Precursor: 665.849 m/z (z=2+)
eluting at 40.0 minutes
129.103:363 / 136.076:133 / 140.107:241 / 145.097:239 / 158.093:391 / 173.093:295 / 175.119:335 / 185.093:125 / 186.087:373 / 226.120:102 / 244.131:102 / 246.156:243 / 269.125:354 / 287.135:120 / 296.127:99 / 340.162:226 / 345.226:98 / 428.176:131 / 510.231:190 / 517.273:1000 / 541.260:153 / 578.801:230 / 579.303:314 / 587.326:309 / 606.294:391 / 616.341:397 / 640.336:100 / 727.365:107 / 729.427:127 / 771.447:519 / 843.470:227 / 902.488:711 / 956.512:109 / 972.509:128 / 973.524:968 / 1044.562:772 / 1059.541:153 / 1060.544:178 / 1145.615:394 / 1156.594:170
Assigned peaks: y8 973.52 | y9 1044.56 | y7 902.49 | y6 771.45 | y10 1145.62 | a2 158.09 | b2 186.09 | b3-H2O 269.13 | y1 175.12 | y5 587.33 | internal AT 173.09 | y2 246.16 | internal AT-CO 145.10 | b4-H2O 340.16 | b3 287.14 | internal ATA 244.13 | internal ATA-H2O 226.12 | y3 345.23
Likeliest peptide: NATAAMK(prop)NQVAR [90%]
PTMs: propionylation on K7; Molecular formula: C54H95N19O18S; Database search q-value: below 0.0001; Protein: Runt-related transcription factor 1 (RUNX1, Q01196); Residues: 119-130; Taxon: Homo sapiens; Measured neutral mass: 1329.683 Da; Stretches of unproven order: N1-A2, N8-Q9

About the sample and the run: Organism(s): Homo sapiens. Experimental condition: strain: U2OS; material: cells (histone gel bands from total extract). The proteins underwent trypsin digestion. Measured on Q Exactive HF (HCD).